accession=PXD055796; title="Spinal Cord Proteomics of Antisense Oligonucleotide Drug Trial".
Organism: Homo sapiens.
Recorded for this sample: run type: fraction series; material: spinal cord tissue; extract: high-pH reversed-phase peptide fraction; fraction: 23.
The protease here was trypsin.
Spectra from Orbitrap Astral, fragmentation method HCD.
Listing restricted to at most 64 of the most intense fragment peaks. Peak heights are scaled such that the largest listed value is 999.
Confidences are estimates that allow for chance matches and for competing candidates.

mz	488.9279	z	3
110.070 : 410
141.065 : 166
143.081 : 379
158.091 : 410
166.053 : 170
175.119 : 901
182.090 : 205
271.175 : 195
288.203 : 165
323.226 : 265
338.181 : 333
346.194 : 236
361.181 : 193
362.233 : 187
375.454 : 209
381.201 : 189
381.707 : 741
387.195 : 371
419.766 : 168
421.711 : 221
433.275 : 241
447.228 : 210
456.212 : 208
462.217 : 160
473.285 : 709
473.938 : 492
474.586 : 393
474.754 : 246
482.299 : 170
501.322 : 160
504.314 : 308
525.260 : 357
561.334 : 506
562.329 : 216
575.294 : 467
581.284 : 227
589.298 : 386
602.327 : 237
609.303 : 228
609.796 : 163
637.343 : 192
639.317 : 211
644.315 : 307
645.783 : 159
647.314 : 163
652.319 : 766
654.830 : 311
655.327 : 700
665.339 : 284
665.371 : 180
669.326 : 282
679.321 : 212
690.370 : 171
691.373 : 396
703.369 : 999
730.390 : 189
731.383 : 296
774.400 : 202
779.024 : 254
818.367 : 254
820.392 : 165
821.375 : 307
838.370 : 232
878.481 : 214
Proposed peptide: [TMTpro]-GREDTEGQIR
Estimated probability: 99%
Alternatives: nothing close
PTMs: a TMTpro tag on the N-terminus
Molecular formula: C53[13C]7H102N18[15N]2O22
Theoretical neutral mass: 1463.7653 Da
Explained intensity: 27%
Bond coverage: 7 of 9
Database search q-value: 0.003
Precursor neutral mass: 1463.762 Da
Assigned peaks: {"y1": 175.119, "y2": 288.203, "y4": 473.285, "y5": 602.327, "y6": 703.369, "b1": 362.233, "b4++": 381.707, "b7++": 525.260, "b8++": 589.298, "y1-NH3": 158.091, "y2-NH3": 271.175}